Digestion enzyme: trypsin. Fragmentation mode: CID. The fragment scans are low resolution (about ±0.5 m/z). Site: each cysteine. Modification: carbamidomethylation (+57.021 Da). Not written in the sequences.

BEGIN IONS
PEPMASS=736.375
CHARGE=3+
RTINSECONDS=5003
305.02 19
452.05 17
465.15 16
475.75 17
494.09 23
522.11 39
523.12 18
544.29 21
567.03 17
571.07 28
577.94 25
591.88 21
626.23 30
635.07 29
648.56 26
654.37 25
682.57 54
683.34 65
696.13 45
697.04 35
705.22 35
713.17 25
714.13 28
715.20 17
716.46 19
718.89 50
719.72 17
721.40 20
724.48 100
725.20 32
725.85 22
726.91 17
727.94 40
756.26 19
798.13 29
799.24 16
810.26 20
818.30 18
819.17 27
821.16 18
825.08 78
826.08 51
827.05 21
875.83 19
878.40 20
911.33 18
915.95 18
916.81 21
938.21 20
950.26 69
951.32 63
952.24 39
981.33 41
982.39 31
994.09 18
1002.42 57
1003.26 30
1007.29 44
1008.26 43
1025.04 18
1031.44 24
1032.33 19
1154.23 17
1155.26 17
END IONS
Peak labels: y3 = 305.02, y4 = 452.05, y5 = 567.03, y6 = 696.13, y7 = 825.08, y8 = 938.21, y12++ = 648.56, y13++ = 705.22, y16++ = 819.17, b5 = 571.07, b8 = 798.13, b9 = 911.33, b12++ = 591.88, b13++ = 635.07, b15++ = 756.26, b17++ = 878.40, b19++ = 1002.42, b13-H2O++ = 626.23, b8 isotope = 799.24, y7 isotope = 826.08
Peptide call: LDTQLGGLLAEASLEEDFTGK
Match confidence: very strong, 99%
Mods: none
Molecular formula: C96H155N23O36
Matched intensity: 31%
Cleavages seen: 11 of 20
Measured neutral mass: 2206.103 Da
Order not shown by the fragments: L1-L5, G6-L8, A10-A12, G20-K21